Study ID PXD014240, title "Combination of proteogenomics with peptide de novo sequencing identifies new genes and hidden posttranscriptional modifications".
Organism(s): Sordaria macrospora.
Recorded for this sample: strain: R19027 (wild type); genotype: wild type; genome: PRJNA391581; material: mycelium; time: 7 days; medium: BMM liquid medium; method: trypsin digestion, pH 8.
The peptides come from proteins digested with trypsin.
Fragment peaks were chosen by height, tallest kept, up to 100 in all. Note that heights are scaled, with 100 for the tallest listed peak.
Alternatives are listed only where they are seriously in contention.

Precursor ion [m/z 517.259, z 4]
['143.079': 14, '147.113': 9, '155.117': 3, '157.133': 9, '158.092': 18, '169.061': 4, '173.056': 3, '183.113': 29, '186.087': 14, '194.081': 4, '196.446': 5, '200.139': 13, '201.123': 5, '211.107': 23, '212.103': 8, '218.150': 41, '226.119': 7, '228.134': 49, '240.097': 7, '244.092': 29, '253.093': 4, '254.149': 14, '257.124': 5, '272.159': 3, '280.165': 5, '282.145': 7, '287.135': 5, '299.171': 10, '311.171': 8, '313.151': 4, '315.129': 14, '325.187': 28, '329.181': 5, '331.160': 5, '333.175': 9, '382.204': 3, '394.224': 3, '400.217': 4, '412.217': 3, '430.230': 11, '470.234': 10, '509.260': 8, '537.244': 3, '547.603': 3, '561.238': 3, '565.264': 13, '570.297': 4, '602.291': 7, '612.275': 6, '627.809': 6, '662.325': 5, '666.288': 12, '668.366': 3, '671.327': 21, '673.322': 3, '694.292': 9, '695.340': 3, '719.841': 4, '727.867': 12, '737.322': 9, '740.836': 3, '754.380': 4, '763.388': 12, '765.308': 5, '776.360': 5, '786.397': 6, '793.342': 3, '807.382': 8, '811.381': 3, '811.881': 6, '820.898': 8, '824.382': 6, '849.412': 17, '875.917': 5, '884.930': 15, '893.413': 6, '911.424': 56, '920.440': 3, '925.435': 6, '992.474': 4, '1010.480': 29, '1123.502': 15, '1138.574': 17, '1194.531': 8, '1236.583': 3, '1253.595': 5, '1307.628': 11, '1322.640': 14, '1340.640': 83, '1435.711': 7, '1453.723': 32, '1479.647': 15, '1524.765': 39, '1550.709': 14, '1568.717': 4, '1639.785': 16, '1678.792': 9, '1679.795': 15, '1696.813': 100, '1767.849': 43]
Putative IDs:
1. LNAAGDAISDKVSEN[Ammonia-loss]KHDAK | more likely than not
Interpreted peaks:
| m/z | ion |
|---|---|
| 147.113 | y1 |
| 158.092 | int NA-CO |
| 173.056 | int GD |
| 186.087 | int NA |
| 200.139 | a2 |
| 201.123 | y2-NH3 |
| 211.107 | b2-NH3 |
| 218.150 | y2 |
| 226.119 | int N[Ammonia-loss]K |
| 228.134 | b2 |
| 244.092 | int AGD |
| 253.093 | int HD |
| 254.149 | int AIS-H2O |
| 257.124 | int NAA |
| 272.159 | int AIS |
| 282.145 | b3-NH3 |
| 299.171 | b3 |
| 313.151 | int SDK-H2O |
| 315.129 | int AAGD |
| 331.160 | int SDK |
| 333.175 | y3 |
| 430.230 | int SDKV |
| 470.234 | y4 |
| 695.340 | y6 |
| 754.380 | y14-NH3^2 |
| 811.381 | y15-H2O^2 |
| 811.881 | y15-NH3^2 |
| 824.382 | y7 |
| 875.917 | y17-NH3^2 |
| 893.413 | y8-H2O |
| 911.424 | y8 |
| 992.474 | y9-H2O |
| 1010.480 | y9 |
| 1138.574 | y10 |
| 1236.583 | y11-NH3 |
| 1253.595 | y11 |
| 1322.640 | y12-H2O |
| 1340.640 | y12 |
| 1435.711 | y13-H2O |
| 1453.723 | y13 |
| 1524.765 | y14 |
| 1639.785 | y15 |
| 1678.792 | y16-H2O |
| 1679.795 | y16-NH3 |
| 1696.813 | y16 |
| 1767.849 | y17 |